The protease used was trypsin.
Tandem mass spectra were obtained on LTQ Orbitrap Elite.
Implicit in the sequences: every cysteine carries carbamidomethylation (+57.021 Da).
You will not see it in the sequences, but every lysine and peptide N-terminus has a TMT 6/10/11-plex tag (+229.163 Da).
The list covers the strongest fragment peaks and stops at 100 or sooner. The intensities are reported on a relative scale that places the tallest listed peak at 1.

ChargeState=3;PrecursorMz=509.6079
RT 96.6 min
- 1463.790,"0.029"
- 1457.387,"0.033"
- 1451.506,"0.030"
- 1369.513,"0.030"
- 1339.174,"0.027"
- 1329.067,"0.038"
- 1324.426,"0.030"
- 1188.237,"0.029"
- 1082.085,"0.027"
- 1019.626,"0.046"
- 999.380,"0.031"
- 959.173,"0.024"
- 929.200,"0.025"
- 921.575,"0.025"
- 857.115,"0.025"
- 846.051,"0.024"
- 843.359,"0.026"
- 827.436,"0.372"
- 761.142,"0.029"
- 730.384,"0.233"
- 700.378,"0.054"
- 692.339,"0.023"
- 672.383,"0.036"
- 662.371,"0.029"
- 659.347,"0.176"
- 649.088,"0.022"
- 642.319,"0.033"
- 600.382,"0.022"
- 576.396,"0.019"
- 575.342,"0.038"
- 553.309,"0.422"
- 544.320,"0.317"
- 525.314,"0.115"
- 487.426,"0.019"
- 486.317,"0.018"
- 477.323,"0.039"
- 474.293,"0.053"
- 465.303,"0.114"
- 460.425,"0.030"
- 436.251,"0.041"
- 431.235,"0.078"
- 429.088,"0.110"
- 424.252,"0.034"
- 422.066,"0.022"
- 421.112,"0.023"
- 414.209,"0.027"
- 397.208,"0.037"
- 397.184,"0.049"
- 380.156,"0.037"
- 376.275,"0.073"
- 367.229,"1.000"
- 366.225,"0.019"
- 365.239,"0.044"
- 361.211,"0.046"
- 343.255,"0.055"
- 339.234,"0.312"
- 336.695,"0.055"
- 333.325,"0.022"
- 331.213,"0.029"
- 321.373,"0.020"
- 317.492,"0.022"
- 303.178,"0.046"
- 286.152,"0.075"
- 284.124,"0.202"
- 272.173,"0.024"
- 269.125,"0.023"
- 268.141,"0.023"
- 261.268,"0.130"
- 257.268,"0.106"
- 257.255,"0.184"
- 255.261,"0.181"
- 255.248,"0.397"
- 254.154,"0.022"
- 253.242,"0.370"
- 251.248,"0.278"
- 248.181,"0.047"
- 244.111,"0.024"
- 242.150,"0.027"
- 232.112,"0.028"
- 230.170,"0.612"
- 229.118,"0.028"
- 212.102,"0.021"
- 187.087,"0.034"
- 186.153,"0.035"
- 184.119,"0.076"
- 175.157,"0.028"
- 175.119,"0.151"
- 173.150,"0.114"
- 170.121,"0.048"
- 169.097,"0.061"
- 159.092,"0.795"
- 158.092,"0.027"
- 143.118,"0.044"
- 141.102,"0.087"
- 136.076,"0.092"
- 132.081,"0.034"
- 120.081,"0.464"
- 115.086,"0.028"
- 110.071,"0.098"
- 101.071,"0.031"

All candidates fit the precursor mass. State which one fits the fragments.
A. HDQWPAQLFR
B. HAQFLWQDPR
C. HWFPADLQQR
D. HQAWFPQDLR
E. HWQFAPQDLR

It's C: HWFPADLQQR. Ion types: b and y; matched: 3 for A, 4 for B, 11 for C, 3 for D and 4 for E.

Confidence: 0.99
Identified fragments: imm(Q) = 101.071, imm(H) = 110.071, imm(F) = 120.081, int PA-CO = 141.102, y1-NH3 = 158.092, imm(W) = 159.092, int PA = 169.097, y1 = 175.119, b1²⁺ = 184.119, int DL = 229.118, intact tag = 230.170, int LQ = 242.150, int PAD = 284.124, y2-NH3 = 286.152, y2 = 303.178, a1 = 339.234, b1 = 367.229, int PADL = 397.208, y3-NH3 = 414.209, y3 = 431.235, a2 = 525.314, y4 = 544.320, b2 = 553.309, y5-NH3 = 642.319, y5 = 659.347, a3 = 672.383, b3 = 700.378, y6 = 730.384, y7 = 827.436